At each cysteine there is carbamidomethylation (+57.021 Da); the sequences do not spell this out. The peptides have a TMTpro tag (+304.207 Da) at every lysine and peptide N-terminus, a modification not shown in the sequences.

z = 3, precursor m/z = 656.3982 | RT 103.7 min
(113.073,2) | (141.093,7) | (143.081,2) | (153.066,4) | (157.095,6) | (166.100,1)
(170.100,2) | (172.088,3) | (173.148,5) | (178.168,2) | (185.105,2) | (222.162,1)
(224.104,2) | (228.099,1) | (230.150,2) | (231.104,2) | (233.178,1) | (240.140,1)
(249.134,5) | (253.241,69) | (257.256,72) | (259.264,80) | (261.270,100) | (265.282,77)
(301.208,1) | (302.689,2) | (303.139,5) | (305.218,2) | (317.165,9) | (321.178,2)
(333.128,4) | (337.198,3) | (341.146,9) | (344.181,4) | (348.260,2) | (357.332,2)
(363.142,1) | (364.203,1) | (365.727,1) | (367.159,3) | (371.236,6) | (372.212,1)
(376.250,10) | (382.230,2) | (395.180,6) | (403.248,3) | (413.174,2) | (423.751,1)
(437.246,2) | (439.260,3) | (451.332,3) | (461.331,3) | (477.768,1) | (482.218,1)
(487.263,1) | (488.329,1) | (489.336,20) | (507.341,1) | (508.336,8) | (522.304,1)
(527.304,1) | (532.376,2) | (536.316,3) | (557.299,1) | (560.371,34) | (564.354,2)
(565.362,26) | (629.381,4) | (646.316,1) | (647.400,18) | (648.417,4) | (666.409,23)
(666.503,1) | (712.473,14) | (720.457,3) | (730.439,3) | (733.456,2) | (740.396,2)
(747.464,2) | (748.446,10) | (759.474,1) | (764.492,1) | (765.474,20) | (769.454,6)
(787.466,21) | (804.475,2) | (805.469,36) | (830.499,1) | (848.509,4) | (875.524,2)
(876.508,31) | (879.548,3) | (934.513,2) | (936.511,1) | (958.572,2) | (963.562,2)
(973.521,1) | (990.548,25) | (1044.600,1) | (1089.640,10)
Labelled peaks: 508.336 (y2), 565.362 (y3), 666.409 (y4), 765.474 (y5), 376.250 (b1), 489.336 (b2), 560.371 (b3), 647.400 (b4), 748.446 (b5), 805.469 (b6), 876.508 (b7), 990.548 (b8), 747.464 (y5-H2O), 730.439 (b5-H2O), 787.466 (b6-H2O), 973.521 (b8-NH3), 348.260 (a1), 532.376 (a3), 720.457 (a5), 848.509 (a7)
Best hit: AIASTGANVIVTGGK
Match confidence: confident
Other contenders: none found
PTMs: only the fixed ones; Formula: C74[13C]14H153N19[15N]4O26; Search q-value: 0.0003; Precursor neutral mass: 1966.173 Da; Residues the ladder does not order: V9-I10, G14-K15

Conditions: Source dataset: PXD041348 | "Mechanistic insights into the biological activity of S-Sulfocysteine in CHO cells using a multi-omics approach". Biological source: Cricetulus griseus. Conditions of this sample: run type: fraction series; strain: CHO-K1 GS; material: cells; extract: tryptic peptides, high pH reversed-phase fraction; fraction: fraction 2. Digestion enzyme: trypsin. Instrument | timsTOF Pro.